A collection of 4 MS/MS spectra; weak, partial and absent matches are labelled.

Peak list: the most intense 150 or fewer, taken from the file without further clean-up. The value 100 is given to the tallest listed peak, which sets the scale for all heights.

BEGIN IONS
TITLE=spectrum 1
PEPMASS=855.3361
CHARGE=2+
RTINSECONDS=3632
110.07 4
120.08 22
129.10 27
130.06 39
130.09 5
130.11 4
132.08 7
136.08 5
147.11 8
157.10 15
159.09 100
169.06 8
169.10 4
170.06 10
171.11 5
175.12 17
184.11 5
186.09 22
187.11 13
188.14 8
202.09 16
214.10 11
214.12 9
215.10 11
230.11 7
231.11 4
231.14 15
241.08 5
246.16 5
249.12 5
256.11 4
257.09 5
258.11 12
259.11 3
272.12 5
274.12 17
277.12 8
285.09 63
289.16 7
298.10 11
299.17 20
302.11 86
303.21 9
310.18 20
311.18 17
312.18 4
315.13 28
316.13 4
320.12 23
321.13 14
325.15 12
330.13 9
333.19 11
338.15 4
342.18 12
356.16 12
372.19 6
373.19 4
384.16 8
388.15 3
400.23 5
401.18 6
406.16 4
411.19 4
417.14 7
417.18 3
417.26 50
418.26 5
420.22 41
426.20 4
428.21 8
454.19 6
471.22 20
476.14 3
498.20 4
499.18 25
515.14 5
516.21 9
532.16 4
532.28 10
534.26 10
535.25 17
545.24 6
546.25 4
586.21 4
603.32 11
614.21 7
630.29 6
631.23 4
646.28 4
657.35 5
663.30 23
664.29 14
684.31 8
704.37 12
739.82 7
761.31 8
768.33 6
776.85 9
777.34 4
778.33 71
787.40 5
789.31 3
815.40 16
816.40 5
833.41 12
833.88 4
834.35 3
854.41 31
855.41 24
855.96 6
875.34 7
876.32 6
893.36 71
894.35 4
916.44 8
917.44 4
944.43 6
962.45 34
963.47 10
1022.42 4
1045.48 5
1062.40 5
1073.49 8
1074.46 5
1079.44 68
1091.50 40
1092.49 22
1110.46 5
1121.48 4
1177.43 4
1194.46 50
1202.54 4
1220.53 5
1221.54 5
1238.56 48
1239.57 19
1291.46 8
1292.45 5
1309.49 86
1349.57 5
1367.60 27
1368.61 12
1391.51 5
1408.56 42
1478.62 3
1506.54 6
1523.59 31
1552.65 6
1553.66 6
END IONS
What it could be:
- WDVDDWDNEN(deam)SSAR: 95%
Peak identities:
ion	m/z
W immonium	159.09
y1	175.12
internal DV-CO	187.11
internal DV	215.10
y2	246.16
a2	274.12
b2	302.11
internal DVD	330.13
y3	333.19
b3	401.18
internal DDW	417.14
y4	420.22
b4-H2O	498.20
b4	516.21
internal DDWD	532.16
y5	535.25
b5	631.23
y6-H2O	646.28
y6	664.29
y7-NH3	761.31
y7	778.33
y8-H2O	875.34
y8-NH3	876.32
y8	893.36
y9	1079.44
y10-NH3	1177.43
y10	1194.46
y11	1309.49
y12	1408.56
y13	1523.59

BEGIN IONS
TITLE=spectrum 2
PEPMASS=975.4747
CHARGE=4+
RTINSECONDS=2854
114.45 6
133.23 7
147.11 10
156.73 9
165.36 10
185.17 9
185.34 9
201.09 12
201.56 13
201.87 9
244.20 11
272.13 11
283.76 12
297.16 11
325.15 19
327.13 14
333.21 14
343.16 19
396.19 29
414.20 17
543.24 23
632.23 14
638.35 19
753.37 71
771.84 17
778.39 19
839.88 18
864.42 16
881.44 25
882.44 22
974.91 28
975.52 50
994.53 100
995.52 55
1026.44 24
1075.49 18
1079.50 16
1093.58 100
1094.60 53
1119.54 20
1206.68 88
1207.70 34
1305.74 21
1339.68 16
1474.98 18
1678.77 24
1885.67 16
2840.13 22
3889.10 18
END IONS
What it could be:
- EAAAAEPPRENGLDEAGPGDETTGQEVIVIQDTGFSVK isolated at M+1: 90%
Peak identities:
ion	m/z
y1	147.11
b2	201.09
b3	272.13
b4-H2O	325.15
y3	333.21
b4	343.16
b5-H2O	396.19
b5	414.20
b6	543.24
y6	638.35
y7	753.37
b17++	839.88
y8-NH3	864.42
y8	881.44
y8 13C	882.44
y9	994.53
y9 13C	995.52
y10	1093.58
y11	1206.68
y12	1305.74
b17	1678.77

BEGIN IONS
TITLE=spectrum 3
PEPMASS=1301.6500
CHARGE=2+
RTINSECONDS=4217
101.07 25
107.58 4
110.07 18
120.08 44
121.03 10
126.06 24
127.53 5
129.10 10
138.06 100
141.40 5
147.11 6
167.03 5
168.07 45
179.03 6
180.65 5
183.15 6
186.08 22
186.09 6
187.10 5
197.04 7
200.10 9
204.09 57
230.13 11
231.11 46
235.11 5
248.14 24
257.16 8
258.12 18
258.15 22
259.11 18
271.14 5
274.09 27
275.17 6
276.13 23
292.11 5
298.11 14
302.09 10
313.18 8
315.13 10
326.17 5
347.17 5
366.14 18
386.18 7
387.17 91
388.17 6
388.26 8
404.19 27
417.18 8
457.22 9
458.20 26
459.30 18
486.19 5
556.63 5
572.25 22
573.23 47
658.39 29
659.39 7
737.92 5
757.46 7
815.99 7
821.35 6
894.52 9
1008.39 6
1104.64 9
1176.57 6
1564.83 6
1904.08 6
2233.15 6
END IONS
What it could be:
- QFQADFTSLSDQEPLHVAQALQK isolated at M+1: 85%
- none of these: 15%
Peak identities:
ion	m/z
a1	101.07
H immonium	110.07
F immonium	120.08
y1-H2O	129.10
y1	147.11
internal QA	200.10
a2	248.14
y2-H2O	257.16
b2-H2O	258.12
y2-NH3	258.15
b2-NH3	259.11
internal AQA	271.14
y2	275.17
b2	276.13
internal QAL	313.18
internal QAD	315.13
internal FQA	347.17
b3-H2O	386.18
b3-NH3	387.17
b3-NH3 13C	388.17
y3	388.26
b3	404.19
b4-H2O	457.22
b4-NH3	458.20
y4	459.30
b5-H2O	572.25
b5-NH3	573.23
y6	658.39
y6 13C	659.39
y7	757.46
b7-NH3	821.35
y8	894.52
y10	1104.64

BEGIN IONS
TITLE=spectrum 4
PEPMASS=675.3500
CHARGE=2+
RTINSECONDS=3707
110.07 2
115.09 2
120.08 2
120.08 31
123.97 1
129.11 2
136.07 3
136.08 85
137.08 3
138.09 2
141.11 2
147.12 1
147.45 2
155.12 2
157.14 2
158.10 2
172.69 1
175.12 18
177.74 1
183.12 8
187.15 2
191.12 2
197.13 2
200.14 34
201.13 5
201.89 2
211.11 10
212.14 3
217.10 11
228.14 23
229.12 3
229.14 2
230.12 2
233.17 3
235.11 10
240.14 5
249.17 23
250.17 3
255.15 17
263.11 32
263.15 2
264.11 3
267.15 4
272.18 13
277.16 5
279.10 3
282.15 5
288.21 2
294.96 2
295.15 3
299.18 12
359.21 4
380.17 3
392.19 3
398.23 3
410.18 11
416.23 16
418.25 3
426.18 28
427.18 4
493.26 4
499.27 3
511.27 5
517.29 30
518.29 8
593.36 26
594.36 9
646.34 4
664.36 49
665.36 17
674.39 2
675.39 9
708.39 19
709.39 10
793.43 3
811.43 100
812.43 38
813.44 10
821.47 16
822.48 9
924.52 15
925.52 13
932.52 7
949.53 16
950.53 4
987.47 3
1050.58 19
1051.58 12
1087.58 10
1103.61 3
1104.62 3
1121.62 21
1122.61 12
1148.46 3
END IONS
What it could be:
- NLATQLDSAFIR isolated at M+1: 40%
- N(deam)LATQLDSAFIR: 15%
- none of these: 45%
Peak identities, assuming the first:
ion	m/z
y2	288.21
y8	949.53
y8 13C	950.53

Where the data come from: The material is from Homo sapiens. The digesting enzyme was trypsin. Fragmentation was carried out by HCD.